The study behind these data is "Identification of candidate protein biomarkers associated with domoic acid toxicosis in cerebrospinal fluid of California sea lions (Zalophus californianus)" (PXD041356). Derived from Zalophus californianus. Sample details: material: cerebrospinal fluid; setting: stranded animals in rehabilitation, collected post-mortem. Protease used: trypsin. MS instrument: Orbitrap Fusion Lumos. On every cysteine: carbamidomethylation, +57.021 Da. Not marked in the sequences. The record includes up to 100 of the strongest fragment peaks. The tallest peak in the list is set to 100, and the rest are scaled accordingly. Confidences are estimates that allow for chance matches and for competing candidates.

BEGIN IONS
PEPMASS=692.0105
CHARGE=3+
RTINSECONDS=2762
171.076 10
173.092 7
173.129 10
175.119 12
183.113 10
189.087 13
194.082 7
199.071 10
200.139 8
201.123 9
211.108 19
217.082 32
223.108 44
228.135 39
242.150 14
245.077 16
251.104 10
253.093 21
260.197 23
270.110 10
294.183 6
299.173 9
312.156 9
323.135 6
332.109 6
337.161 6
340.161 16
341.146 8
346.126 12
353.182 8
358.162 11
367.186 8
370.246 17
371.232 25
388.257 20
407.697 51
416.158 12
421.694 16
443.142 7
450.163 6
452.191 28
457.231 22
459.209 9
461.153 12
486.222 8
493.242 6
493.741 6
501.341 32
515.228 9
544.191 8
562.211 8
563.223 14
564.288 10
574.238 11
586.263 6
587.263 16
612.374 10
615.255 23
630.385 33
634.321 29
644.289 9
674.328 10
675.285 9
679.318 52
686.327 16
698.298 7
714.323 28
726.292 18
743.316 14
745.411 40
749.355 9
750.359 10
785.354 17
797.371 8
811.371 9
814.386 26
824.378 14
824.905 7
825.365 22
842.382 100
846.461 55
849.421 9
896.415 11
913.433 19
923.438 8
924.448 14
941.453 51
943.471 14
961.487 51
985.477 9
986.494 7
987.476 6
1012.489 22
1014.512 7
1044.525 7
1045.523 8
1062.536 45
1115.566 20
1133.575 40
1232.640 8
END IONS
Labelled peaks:
m/z 260.20: y2+ +LK
m/z 388.26: y3+ +Q
m/z 501.34: y4+ +L
m/z 630.39: y5+ +E
m/z 745.41: y6+ +D
m/z 846.46: y7+ +T
m/z 961.49: y8+ +D
m/z 1062.54: y9+ +T
m/z 1133.58: y10+ +A
m/z 1232.64: y11+ +V
m/z 228.14: b2+ +VQ
m/z 299.17: b3+ +A
m/z 564.29: b5+ +QH
m/z 679.32: b6+ +D
m/z 340.16: b6++
m/z 842.38: b7+ +Y
m/z 421.69: b7++
m/z 941.45: b8+ +V
m/z 1012.49: b9+ +A
m/z 370.25: y3-H2O+
m/z 371.23: y3-NH3+
m/z 612.37: y5-H2O+
m/z 943.47: y8-H2O+
m/z 1044.53: y9-H2O+
m/z 1115.57: y10-H2O+
m/z 211.11: b2-NH3+
m/z 824.38: b7-H2O+
m/z 923.44: b8-H2O+
m/z 200.14: a2+
m/z 814.39: a7+
m/z 173.09: internal AT
m/z 189.09: internal TD-CO
m/z 199.07: internal TD-H2O
m/z 217.08: internal TD
m/z 242.15: internal LQ
m/z 245.08: internal DE
m/z 253.09: internal HD
m/z 332.11: internal DTD
m/z 337.16: internal AQH
m/z 346.13: internal TDE
m/z 358.16: internal DEL
m/z 416.16: internal HDY
m/z 452.19: internal AQHD
m/z 459.21: internal TDEL
m/z 461.15: internal DTDE
m/z 486.22: internal DELQ
m/z 515.23: internal HDYV
m/z 1045.52: y9-H2O+ isotope
Candidate peptides:
  VQAQHDYVATDTDELQLK - very strong, 99%
Theoretical neutral mass: 2073.0015 Da | Error: +4.0 ppm | Backbone bonds with an ion: 14 of 17 | Observed mass: 2073.010 Da | Residues whose order the peaks leave open: V1-Q2, Q4-H5, L17-K18